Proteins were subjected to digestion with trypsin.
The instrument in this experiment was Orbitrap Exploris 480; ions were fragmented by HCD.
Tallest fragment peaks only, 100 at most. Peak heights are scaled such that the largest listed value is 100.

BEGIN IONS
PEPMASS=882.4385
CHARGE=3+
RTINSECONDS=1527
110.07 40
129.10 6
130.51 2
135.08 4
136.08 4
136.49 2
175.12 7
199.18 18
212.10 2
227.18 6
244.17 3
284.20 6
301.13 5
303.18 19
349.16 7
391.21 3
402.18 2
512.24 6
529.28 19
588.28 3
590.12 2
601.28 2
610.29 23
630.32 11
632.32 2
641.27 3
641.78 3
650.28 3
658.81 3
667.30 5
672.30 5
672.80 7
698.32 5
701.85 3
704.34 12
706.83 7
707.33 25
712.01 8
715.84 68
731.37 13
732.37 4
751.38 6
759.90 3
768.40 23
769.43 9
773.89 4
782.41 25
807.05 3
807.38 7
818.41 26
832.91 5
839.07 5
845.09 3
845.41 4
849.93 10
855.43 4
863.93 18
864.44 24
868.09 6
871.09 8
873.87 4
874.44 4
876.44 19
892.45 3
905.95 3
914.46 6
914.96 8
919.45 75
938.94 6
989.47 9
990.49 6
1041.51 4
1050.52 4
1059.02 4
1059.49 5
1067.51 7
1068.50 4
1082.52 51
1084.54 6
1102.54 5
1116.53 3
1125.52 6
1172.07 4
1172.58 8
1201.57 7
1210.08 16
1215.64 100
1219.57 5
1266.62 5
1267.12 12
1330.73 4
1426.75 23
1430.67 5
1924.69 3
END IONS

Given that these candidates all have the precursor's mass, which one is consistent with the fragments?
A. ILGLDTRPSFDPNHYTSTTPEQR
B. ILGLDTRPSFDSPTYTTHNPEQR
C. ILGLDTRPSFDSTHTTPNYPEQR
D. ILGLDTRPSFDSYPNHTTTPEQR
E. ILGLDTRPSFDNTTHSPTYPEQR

The answer is ILGLDTRPSFDPNHYTSTTPEQR, option A. Matched b and y ions: 26 for A, 14 for B, 14 for C, 16 for D and 15 for E.

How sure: 99%
Assignments:
- 110.07: imm(H)
- 136.08: imm(Y)
- 175.12: y1
- 199.18: a2
- 212.10: int. PN
- 227.18: b2
- 284.20: b3
- 301.13: int. HY
- 303.18: y2
- 349.16: int. PNH
- 402.18: int. HYT
- 529.28: y4
- 601.28: y10-18(2+)
- 610.29: y10(2+)
- 630.32: y5
- 667.30: y11(2+)
- 706.83: y12-18(2+)
- 707.33: y12-17(2+)
- 715.84: y12(2+)
- 731.37: y6
- 773.89: b14-17(2+)
- 782.41: b14(2+)
- 807.05: y21(3+)
- 807.38: y21(3+) isotope
- 818.41: y7
- 855.43: b15-17(2+)
- 863.93: b15(2+)
- 876.44: prec-18(3+)
- 905.95: b16-17(2+)
- 914.46: b16(2+)
- 914.96: b16(2+) isotope
- 919.45: y8
- 938.94: y16(2+)
- 1050.52: b19-17(2+)
- 1059.02: b19(2+)
- 1067.51: y18(2+)
- 1082.52: y9
- 1172.07: b21(2+)
- 1172.58: b21(2+) isotope
- 1201.57: y10-18
- 1210.08: y21(2+)
- 1215.64: b11
- 1219.57: y10
- 1266.62: y22(2+)
- 1267.12: y22(2+) isotope
- 1426.75: b13
- 1430.67: y12